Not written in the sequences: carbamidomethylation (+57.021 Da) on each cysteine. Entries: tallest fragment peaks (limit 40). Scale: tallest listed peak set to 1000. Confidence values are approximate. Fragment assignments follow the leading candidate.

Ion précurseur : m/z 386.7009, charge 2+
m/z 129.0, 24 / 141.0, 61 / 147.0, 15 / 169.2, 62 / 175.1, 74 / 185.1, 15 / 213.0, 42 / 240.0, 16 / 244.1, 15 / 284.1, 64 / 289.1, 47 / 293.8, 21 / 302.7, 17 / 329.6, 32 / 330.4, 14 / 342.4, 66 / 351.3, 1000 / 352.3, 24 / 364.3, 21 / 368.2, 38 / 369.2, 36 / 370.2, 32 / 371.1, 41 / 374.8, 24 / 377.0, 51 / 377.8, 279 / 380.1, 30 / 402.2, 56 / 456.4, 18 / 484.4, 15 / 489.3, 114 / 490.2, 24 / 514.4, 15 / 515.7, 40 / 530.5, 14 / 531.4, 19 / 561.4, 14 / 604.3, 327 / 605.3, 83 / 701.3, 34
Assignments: 141.0 [a2] | 169.2 [b2] | 175.1 [y1] | 284.1 [b3] | 289.1 [y2] | 351.3 [y6 2+] | 371.1 [b4] | 377.8 [p-H2O 2+] | 402.2 [y3] | 489.3 [y4] | 490.2 [y4 isotope] | 604.3 [y5] | 605.3 [y5 isotope] | 701.3 [y6]
Ranking:
* APDSLNR (confidence 0.99)
Mods: none; Calculated monoisotopic mass: 771.3875 Da; Share of listed intensity explained: 77%; Bond coverage: 6 of 6; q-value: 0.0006; Taxon: Thermaerobacillus caldiproteolyticus; Precursor neutral mass: 771.387 Da; Order not shown by the fragments: none

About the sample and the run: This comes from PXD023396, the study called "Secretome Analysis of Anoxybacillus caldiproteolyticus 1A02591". In terms of species, the sample is from Thermaerobacillus caldiproteolyticus. Enzymatic digestion was performed using trypsin. MS instrument: LTQ Orbitrap Elite | fragmentation: CID. Expect fragment mass errors of up to 0.5 m/z.